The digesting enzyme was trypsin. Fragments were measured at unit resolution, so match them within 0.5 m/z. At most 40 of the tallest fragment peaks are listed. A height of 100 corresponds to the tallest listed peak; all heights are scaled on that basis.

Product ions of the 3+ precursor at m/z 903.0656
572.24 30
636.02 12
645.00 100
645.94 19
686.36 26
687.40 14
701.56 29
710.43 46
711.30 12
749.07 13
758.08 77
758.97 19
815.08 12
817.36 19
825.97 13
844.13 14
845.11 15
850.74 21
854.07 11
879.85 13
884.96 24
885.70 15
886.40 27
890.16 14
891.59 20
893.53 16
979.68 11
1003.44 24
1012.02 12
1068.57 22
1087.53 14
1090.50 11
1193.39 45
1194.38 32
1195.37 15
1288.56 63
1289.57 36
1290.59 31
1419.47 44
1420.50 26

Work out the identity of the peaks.
572.24 (y5) | 645.00 (y12^2) | 686.36 (y6) | 687.40 (y6+i) | 710.43 (b13^2) | 758.08 (y14^2) | 815.08 (y15^2) | 817.36 (y7) | 886.40 (y8-18) | 893.53 (b17-18^2) | 979.68 (y18^2) | 1003.44 (y9) | 1068.57 (b20^2) | 1087.53 (y20^2) | 1090.50 (y10) | 1193.39 (b11) | 1194.38 (b11+i) | 1288.56 (y12) | 1289.57 (y12+i) | 1419.47 (b13) | 1420.50 (b13+i)

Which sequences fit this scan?
SAMDESENKSNPEPTSVSMNPDNVK
Chance of being right: 0.99
Lower-ranked matches: -

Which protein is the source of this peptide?
peptidylprolyl isomerase (CGI_10013873, K1PHA7), residues 22 to 46.

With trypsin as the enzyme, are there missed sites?
1, namely after K9.